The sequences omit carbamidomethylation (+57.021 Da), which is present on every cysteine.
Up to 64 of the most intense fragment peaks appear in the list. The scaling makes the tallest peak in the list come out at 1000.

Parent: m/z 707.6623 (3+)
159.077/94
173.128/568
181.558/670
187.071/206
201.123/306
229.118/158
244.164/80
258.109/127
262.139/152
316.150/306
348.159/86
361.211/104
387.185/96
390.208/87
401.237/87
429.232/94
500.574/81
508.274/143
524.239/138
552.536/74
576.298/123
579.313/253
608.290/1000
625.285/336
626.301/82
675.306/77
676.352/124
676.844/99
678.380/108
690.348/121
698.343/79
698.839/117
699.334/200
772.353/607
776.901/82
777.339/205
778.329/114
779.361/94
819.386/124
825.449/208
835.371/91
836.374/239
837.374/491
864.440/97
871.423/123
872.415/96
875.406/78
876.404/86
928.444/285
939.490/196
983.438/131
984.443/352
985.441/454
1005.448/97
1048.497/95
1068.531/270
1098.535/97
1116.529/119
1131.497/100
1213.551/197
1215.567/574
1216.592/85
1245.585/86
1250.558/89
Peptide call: GEAGAEYVVESTGVFTTM(+15.99)EK - firm, 99%
Elemental formula: C91H141N21O35S | Precursor error: +1.5 ppm | Intensity explained: 24% | Residues whose order the peaks leave open: G1-E2, G4-V8, S11-T12, T17-K20
Matched peaks: 772.353 -> y6, 625.285 -> y5, 316.150 -> VES internal, 928.444 -> y8, 187.071 -> b2, 777.339 -> b8, 524.239 -> y4, 258.109 -> b3, 871.423 -> y7, 1116.529 -> y10, 1005.448 -> b10, 864.440 -> y8-CH4SO, 159.077 -> a2, 1250.558 -> b13, 876.404 -> b9, 1245.585 -> y11

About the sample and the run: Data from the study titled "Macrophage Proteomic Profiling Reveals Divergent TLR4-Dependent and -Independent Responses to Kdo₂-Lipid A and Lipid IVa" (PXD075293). The sample was taken from Mus musculus. Digestion: trypsin. Spectra from LTQ Orbitrap Elite, fragmentation method HCD.